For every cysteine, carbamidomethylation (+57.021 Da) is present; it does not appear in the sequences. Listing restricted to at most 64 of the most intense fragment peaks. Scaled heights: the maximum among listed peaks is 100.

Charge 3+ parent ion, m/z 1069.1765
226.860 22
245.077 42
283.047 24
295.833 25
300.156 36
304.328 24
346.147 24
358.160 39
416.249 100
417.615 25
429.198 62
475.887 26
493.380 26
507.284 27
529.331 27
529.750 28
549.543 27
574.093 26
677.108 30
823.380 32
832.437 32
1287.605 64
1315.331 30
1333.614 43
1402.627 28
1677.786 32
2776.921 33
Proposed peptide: ALDELMDGDIIVFQKDDPENDSSELPTAK
Estimated confidence: 0.90
Could also be: none
PTMs: none | Elemental formula: C137H217N33O53S | Theoretical neutral mass: 3204.5020 Da | Error: +1.8 ppm | Measured neutral mass: 3204.508 Da | Order not shown by the fragments: A1-D3, L5-Q14, K15-D16, P18-D21, S22-E24, P26-K29
Identified fragments: y4+ (416.249), y12+ (1287.605), b4+ (429.198), DE internal (245.077), LDE internal (358.160), b3+ (300.156), y8+ (832.437), y15++ (823.380), y13+ (1402.627), y5+ (529.331)

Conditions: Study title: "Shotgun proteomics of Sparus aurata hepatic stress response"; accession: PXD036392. The biological source of the sample is Sparus aurata. Peptides were generated by digestion with trypsin. MS/MS acquired on Q Exactive.